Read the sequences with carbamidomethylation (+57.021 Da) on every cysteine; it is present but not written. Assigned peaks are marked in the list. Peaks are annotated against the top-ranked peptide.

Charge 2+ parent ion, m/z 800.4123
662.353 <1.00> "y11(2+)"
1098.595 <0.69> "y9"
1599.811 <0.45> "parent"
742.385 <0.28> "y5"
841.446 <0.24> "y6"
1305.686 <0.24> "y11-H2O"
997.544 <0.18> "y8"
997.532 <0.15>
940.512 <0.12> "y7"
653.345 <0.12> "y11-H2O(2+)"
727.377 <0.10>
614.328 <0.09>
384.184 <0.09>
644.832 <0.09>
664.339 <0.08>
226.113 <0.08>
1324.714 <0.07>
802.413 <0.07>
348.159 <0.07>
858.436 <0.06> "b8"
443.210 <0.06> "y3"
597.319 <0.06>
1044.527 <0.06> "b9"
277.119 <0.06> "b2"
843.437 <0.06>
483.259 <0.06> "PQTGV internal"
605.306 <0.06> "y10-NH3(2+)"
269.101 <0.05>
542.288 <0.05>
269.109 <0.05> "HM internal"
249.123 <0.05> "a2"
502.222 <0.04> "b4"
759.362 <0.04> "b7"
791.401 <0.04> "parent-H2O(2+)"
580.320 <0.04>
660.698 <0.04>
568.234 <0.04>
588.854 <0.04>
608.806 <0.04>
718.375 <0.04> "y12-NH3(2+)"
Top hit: FEPQTGVVWLHMR, almost certain
Formula: C74H110N20O18S
Theoretical neutral mass: 1598.8028 Da
Bonds covered: 8 of 12
Precursor neutral mass: 1598.810 Da

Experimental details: The specimen is from Caulobacter vibrioides NA1000. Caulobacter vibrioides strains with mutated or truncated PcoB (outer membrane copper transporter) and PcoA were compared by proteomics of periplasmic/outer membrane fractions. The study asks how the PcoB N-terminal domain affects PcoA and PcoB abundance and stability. Sample details: strain: NA1000; medium: PYE. The enzyme used for digestion was trypsin. Tandem mass spectra were obtained on timsTOF Pro.